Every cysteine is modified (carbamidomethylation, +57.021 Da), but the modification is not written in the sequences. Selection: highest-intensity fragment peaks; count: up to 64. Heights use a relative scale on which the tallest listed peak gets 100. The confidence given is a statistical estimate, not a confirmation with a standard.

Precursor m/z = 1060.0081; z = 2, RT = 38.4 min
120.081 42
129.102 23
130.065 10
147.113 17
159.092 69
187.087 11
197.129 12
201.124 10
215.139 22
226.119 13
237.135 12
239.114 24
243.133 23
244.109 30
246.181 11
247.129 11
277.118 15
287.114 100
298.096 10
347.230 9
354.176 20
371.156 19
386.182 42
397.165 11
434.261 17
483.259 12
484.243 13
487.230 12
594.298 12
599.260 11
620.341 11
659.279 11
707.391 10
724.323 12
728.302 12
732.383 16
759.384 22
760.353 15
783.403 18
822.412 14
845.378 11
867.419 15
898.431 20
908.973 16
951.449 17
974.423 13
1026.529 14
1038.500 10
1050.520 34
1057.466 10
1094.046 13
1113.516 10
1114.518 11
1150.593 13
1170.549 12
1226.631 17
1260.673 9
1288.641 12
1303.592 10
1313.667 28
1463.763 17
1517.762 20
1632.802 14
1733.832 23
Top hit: [Carbamyl]-GWVTDGFSSLKDYWSTVK
Probability correct: 0.90
Other possibilities: none in contention
Modifications: carbamylation on the N-terminus | Chemical formula: C98H139N23O30 | Monoisotopic mass: 2118.0058 Da | Error: -2.0 ppm | Matched intensity: 49% | Bonds covered: 15 of 17 | Protein: Apolipoprotein C-III (APOC3, P02656) | Organism: Homo sapiens
Fragment ions:
- Imm-F, 120.08
- y1-H2O, 129.10
- y1, 147.11
- Imm-W, 159.09
- int. VT, 201.12
- y2, 246.18
- b2, 287.11
- y3, 347.23
- b3, 386.18
- y4, 434.26
- b4, 487.23
- y5, 620.34
- b6, 659.28
- y13++, 759.38
- y6, 783.40
- y15++, 867.42
- y7, 898.43
- y8, 1026.53
- y10, 1226.63
- y11, 1313.67
- y13, 1517.76
- y14, 1632.80
- y15, 1733.83

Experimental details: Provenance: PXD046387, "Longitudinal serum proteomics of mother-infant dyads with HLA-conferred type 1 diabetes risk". Sample organism: Homo sapiens. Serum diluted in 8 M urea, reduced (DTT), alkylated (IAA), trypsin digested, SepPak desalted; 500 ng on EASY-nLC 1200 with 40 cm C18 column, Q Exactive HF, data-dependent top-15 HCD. Conditions of this sample: material: serum; clinical group: HLA-conferred type 1 diabetes risk; time: time of delivery. Proteins were digested with trypsin. The peptide ions were fragmented by HCD; the mass spectrometer was Q Exactive HF.